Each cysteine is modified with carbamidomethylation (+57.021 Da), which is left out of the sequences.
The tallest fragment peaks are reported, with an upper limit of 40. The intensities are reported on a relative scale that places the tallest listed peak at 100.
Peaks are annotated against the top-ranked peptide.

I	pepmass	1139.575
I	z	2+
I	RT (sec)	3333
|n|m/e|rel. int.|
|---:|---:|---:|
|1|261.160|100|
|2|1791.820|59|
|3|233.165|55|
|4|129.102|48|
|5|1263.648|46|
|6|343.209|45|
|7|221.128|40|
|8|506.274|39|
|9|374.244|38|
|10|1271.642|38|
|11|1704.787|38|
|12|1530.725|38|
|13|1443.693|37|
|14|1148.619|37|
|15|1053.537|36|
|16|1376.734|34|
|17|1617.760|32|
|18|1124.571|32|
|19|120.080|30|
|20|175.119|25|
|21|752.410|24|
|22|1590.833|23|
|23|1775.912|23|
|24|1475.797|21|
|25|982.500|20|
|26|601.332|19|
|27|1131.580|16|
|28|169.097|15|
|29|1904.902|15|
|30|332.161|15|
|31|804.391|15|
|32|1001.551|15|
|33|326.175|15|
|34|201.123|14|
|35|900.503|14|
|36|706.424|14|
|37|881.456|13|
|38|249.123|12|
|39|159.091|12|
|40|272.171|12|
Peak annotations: 120.080 Imm-F | 169.097 PA internal | 175.119 y1 | 201.123 LS internal | 233.165 a2 | 261.160 b2 | 332.161 YPA internal | 343.209 y3 | 374.244 b3 | 506.274 y4 | 752.410 y6 | 881.456 y7 | 982.500 y8 | 1053.537 y9 | 1124.571 y10 | 1271.642 y11 | 1443.693 y13 | 1530.725 y14 | 1617.760 y15 | 1704.787 y16 | 1791.820 y17 | 1904.902 y18
Best candidate: LFILSSSSGDFAATEFVYPAR
Match probability: 0.99
Modified residues: none
Molecular formula: C106H156N24O32
Calculated mass: 2277.1317 Da
Matched intensity: 65%
Bond coverage: 16 of 20
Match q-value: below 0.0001
Protein: Supervillin (SVIL, O95425)
Species: Homo sapiens
Order not fixed by the main ion series: L1-F2, G9-D10, F16-V17, P19-A20

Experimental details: The sample derives from Homo sapiens. Experimental condition: strain: HEK293T; material: cells; genotype: control vector; treatment: control (empty vector); extract: anti-Flag immunoprecipitation. Enzyme used for proteolysis: trypsin. The instrument in this experiment was Orbitrap Fusion Lumos; ions were fragmented by HCD.